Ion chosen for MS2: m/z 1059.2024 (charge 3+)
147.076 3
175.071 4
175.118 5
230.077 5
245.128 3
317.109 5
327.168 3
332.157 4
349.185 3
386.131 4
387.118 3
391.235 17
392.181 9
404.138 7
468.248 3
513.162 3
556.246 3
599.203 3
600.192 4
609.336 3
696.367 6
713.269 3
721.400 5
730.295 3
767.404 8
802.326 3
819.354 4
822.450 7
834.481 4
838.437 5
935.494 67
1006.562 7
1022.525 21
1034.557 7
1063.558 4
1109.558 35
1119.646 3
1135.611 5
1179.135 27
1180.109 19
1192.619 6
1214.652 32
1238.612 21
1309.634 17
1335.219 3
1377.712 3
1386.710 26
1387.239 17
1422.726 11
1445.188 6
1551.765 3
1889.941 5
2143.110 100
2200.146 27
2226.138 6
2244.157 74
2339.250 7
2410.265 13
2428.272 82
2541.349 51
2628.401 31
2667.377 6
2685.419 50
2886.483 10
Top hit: none found
Observed mass: 3174.585 Da

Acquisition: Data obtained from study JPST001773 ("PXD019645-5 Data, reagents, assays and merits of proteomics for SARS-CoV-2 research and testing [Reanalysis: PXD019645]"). Enzyme: trypsin. The instrument used was Orbitrap Fusion Lumos.